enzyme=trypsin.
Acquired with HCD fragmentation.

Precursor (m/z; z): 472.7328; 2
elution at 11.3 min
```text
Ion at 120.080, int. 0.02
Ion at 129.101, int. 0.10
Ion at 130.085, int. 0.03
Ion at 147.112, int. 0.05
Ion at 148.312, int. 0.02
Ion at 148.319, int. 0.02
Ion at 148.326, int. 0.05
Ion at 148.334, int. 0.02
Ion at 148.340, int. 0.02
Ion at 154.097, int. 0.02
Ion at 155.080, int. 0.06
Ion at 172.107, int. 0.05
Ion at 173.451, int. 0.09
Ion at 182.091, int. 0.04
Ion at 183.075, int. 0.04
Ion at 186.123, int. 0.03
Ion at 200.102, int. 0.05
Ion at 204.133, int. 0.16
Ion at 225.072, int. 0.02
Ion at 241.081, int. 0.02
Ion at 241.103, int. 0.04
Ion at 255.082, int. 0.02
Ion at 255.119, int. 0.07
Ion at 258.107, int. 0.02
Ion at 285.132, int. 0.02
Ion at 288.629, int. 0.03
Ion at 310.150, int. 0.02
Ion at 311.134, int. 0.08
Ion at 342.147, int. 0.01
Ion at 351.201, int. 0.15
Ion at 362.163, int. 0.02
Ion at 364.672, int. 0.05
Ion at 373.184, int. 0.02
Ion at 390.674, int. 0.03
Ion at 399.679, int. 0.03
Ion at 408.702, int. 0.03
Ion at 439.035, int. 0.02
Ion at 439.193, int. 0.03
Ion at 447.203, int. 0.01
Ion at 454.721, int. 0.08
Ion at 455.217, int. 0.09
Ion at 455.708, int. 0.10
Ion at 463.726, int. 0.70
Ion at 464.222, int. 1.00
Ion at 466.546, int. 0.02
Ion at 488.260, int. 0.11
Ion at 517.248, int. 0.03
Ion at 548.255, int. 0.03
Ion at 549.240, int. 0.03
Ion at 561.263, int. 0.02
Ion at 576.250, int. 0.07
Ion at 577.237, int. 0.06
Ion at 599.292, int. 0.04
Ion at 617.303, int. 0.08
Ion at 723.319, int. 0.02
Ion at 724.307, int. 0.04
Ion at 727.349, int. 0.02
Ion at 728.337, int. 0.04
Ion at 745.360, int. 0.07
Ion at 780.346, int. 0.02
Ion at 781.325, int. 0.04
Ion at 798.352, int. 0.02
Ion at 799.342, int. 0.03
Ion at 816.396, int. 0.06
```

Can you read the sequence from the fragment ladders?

The neutral mass is 943.451 Da for the 2+ precursor at m/z 472.7328.

From the C-terminus, the y series, with water plus one proton (19.018) as its origin:
y1 147.112: +128.094 = K
y2 204.133: +57.021 = G
y3 351.201: +147.068 = F
y4 488.260: +137.059 = H
y5 617.303: +129.043 = E
y6 745.360: +128.057 = Q
y7 816.396: +71.036 = A
MH+ - last y ion: 128.06 = Q

Reading the b ions from the N-terminus, with a proton (1.007) as the start:
b2 200.102: +199.095 = possibly A + Q (order not shown)
b 798.352: +598.250 = a stretch of undetermined residues
From the last b ion to the whole peptide (MH+, less water): 128.10 = K

For the matched peptide, QAQEHFGK, the calculated mass is 943.451 Da.

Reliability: firm
Assignments: imm. F at 120.080, y1-H2O at 129.101, y1-NH3 at 130.085, y1 at 147.112, a2 at 172.107, b2-H2O at 182.091, b2-NH3 at 183.075, y2-H2O at 186.123, b2 at 200.102, y2 at 204.133, internal-QE at 258.107, internal-HF at 285.132, b5-H2O²⁺ at 288.629, b3-H2O at 310.150, b3-NH3 at 311.134, y3 at 351.201, b6-H2O²⁺ at 362.163, y6-NH3²⁺ at 364.672, y6²⁺ at 373.184, b7-H2O²⁺ at 390.674, b7²⁺ at 399.679, y7²⁺ at 408.702, b4-H2O at 439.193, precursor-H2O²⁺ at 463.726, precursor-NH3²⁺ at 464.222, y4 at 488.260, b5-H2O at 576.250, b5-NH3 at 577.237, y5-H2O at 599.292, y5 at 617.303, b6-H2O at 723.319, b6-NH3 at 724.307, y6-H2O at 727.349, y6-NH3 at 728.337, y6 at 745.360, b7-H2O at 780.346, b7-NH3 at 781.325, b7 at 798.352, y7 at 816.396